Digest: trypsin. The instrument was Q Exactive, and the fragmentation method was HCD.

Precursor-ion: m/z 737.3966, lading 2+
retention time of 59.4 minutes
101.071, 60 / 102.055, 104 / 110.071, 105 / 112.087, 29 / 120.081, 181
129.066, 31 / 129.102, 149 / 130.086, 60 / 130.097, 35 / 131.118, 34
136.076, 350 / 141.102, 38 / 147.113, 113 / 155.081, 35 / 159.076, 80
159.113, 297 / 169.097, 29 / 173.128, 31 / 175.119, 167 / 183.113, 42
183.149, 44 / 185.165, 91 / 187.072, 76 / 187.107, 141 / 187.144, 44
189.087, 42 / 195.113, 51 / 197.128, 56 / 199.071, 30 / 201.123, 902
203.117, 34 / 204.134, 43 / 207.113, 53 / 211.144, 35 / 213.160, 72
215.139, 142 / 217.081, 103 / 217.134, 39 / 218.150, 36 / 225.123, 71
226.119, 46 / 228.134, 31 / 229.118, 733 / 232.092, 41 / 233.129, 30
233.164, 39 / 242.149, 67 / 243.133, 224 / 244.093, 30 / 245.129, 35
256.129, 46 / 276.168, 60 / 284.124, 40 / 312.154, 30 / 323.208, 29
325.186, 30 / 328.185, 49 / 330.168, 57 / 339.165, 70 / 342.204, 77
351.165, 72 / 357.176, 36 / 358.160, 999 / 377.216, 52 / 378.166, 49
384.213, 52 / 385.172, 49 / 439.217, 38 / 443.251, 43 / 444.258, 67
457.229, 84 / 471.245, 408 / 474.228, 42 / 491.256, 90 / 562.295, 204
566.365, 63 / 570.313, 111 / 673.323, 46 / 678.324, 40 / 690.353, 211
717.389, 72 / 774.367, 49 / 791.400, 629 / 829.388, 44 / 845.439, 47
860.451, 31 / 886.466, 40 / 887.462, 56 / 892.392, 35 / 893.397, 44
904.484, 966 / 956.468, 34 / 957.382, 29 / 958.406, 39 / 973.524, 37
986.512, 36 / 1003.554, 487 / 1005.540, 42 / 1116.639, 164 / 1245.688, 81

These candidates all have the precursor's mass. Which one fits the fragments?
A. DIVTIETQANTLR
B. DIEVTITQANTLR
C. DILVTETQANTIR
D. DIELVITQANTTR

Answer: D

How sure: 99%
Fragment matches: 358.160 (b3+), 904.484 (y8+), 201.123 (a2+), 229.118 (b2+), 791.400 (y7+), 1003.554 (y9+), 471.245 (b4+), 243.133 (int(IE)), 690.353 (y6+), 562.295 (y5+), 175.119 (y1+), 1116.639 (y10+), 215.139 (int(IT)), 570.313 (b5+), 102.055 (imm E), 185.165 (int(LV-CO)), 491.256 (y4+), 1245.688 (y11+), 342.204 (int(ELV)), 213.160 (int(LV)), 225.123 (int(IE-H2O)), 276.168 (y2+), 101.071 (imm Q), 330.168 (a3+), 197.128 (int(IT-H2O)), 887.462 (y8-NH3+), 377.216 (y3+), 774.367 (y7-NH3+), 673.323 (y6-NH3+), 187.144 (int(IT-CO)), 443.251 (a4+), 474.228 (y4-NH3+), 886.466 (y8-H2O+), 112.087 (imm R-NH3)